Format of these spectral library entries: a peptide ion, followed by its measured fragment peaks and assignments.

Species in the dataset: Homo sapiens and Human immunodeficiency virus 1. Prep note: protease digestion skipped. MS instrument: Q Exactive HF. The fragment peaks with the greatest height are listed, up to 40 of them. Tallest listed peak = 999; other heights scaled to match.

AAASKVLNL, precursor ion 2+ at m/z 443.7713
72.081 [226] V immonium
79.021 [60]
84.081 [72] K-NH3 immonium
86.096 [999] L/I immonium
104.070 [254]
115.086 [890] a2
120.080 [52]
122.081 [134]
129.102 [109]
132.102 [253] y1
136.075 [95]
139.122 [97]
143.081 [611] b2
166.053 [279]
169.097 [80]
173.092 [115]
214.118 [73] b3
214.245 [50]
228.134 [46] y2-H2O
229.117 [86] y2-NH3
234.115 [58]
246.144 [92] y2
279.136 [42]
297.191 [272]
322.237 [61]
323.170 [484]
352.247 [40]
386.238 [57] int(ASKV)
425.286 [77]
431.260 [41]
499.322 [46]
520.208 [41]
537.234 [75]
541.270 [39]
605.296 [579]
673.422 [72] y6
734.339 [268]
744.459 [115] y7
798.337 [149]
887.360 [41]
Confidence: confident, 98%